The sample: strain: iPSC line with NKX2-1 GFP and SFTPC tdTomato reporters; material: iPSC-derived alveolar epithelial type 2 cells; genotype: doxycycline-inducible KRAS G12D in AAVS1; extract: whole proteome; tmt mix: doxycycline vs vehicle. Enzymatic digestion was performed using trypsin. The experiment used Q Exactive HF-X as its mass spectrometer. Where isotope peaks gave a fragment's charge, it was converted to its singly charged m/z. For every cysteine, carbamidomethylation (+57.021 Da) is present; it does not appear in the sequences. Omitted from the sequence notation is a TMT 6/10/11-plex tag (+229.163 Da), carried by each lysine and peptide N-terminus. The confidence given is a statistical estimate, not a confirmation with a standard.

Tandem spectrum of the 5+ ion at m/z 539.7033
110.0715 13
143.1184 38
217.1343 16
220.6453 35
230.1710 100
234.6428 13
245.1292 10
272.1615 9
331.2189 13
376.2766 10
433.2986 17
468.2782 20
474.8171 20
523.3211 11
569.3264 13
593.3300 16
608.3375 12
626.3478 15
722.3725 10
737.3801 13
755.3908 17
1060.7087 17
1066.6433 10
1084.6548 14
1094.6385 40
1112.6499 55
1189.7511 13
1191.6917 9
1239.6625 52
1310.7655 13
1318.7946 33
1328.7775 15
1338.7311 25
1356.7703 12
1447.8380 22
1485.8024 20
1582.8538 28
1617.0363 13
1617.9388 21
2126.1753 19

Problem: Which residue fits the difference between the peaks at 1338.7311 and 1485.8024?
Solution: Subtraction gives 147.0713, which matches the residue mass of phenylalanine (F) (147.0684).

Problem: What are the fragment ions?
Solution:
376.2766,y1
433.2986,y2
593.3300,y3
722.3725,y4
1239.6625,y6
1338.7311,y7
1485.8024,y8
1582.8538,y9
2126.1753,y12
331.2189,b1
468.2782,b2
234.6428,b2^2
569.3264,b3
626.3478,b4
755.3908,b5
1112.6499,b6
1356.7703,b8
608.3375,b4-H2O
737.3801,b5-H2O
1094.6385,b6-H2O
1191.6917,b7-H2O
1084.6548,a6
1328.7775,a8
217.1343,int(PF-CO)
245.1292,int(PF)
110.0715,imm. H
230.1710,intact tag

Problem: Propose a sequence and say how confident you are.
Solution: THTGEKPFVCKECGK - 99%

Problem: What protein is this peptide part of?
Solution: Zinc finger protein 561 (ZNF561, Q8N587), residues 442 to 456 (shared; other genes: 1).

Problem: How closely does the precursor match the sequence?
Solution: The m/z should be 539.7034 in theory, so the error is -0.1 ppm.